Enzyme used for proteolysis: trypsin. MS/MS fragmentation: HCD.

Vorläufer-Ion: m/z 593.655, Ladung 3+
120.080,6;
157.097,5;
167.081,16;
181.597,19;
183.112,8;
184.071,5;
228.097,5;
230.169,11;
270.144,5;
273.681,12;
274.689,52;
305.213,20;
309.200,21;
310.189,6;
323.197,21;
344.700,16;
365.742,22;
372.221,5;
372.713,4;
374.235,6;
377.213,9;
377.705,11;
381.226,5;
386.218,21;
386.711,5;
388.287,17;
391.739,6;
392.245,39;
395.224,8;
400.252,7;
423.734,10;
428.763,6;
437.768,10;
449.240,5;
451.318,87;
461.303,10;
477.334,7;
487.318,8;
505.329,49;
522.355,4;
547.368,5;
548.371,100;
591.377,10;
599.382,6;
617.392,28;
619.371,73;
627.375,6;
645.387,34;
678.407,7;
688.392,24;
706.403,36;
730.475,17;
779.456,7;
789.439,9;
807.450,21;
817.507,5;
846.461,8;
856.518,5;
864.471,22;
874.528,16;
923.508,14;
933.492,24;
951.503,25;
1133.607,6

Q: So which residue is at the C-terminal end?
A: The residue is lysine (K).

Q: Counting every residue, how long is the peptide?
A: It contains 11 residues.

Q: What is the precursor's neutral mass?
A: That works out to 1777.943 Da: (m/z − 1.00728) × 3.

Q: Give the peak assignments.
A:
274.689	y2++
305.213	cleaved tag
309.200	y3-H3PO4++
365.742	y4-H3PO4++
392.245	b1+
437.768	y6-H3PO4++
449.240	y5-H2O++
451.318	y1+
477.334	a2+
487.318	b2-H2O+
505.329	b2+
548.371	y2+
591.377	a3+
617.392	y3-H3PO4+
619.371	b3+
678.407	a4+
688.392	b4-H2O+
706.403	b4+
730.475	y4-H3PO4+
779.456	a5+
789.439	b5-H2O+
807.450	b5+
817.507	y5-H3PO4+
846.461	b6-H2O+
864.471	b6+
874.528	y6-H3PO4+
923.508	a7+
933.492	b7-H2O+
951.503	b7+
1133.607	b9-H3PO4+

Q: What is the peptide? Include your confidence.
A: (tmtpro)-SLNSTGSLS(ph)PK(tmtpro) 0.99

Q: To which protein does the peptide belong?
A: Epidermal growth factor receptor substrate 15-like 1 (Eps15l1, Q60902), residues 247 to 257.